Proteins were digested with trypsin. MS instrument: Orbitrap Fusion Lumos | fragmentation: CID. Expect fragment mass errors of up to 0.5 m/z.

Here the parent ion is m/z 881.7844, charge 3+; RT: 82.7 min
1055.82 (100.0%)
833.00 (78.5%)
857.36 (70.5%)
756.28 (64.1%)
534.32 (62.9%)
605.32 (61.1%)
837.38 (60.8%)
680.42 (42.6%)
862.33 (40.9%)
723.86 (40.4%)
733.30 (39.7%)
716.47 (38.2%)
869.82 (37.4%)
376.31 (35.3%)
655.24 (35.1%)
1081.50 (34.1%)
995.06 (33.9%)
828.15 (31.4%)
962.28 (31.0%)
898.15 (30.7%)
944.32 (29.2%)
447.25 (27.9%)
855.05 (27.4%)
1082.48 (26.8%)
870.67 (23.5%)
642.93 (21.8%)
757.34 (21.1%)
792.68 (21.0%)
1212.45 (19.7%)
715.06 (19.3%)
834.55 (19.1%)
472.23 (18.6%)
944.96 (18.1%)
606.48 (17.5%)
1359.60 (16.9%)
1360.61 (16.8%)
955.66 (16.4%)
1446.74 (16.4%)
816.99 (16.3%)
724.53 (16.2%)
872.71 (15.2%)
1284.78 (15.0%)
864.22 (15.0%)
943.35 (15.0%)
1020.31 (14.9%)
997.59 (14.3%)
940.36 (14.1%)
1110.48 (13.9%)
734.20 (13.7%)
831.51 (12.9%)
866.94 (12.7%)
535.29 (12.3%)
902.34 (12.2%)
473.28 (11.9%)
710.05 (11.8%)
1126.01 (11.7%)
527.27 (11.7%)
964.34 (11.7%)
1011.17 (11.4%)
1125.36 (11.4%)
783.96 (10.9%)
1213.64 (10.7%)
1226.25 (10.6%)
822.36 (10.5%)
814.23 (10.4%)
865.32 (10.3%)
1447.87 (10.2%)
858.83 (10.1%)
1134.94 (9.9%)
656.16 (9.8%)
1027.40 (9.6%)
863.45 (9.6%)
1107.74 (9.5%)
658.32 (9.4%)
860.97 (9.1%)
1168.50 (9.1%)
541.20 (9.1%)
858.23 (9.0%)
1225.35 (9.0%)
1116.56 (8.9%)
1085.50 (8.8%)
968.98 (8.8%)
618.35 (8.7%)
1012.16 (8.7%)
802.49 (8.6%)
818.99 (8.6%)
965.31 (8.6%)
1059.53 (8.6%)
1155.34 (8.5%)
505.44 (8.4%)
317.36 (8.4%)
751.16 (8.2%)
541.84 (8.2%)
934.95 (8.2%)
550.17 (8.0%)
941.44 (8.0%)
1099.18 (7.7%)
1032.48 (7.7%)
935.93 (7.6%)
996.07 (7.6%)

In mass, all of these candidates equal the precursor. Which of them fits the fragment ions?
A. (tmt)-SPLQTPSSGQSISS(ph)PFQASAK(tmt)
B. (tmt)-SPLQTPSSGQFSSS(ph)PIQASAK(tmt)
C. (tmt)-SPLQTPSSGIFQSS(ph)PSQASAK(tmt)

B. Matched ions (b and y): 15 for A, 22 for B and 15 for C.

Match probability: 90%
Also possible: (tmt)-SPLQTPSSGQFSS(ph)SPIQASAK(tmt) (confidence 10%)
Ion assignments (best match): 376.31 -> y_1, 447.25 -> y_2, 534.32 -> y_3, 605.32 -> y_4, 733.30 -> y_5, 943.35 -> y_7, 1110.48 -> y_8, 1284.78 -> y_10, 642.93 -> y_10++, 716.47 -> y_11++, 944.32 -> y_16++, 995.06 -> y_17++, 527.27 -> b_3, 655.24 -> b_4, 756.28 -> b_5, 940.36 -> b_7, 1027.40 -> b_8, 1212.45 -> b_10, 1359.60 -> b_11, 680.42 -> b_11++, 1446.74 -> b_12, 723.86 -> b_12++, 1055.82 -> b_18++, 1099.18 -> b_19++, 1085.50 -> b_20-H3PO4++, 535.29 -> y_3 isotope, 606.48 -> y_4 isotope, 656.16 -> b_4 isotope, 734.20 -> y_5 isotope, 757.34 -> b_5 isotope, 941.44 -> b_7 isotope, 1213.64 -> b_10 isotope, 1360.61 -> b_11 isotope, 1447.87 -> b_12 isotope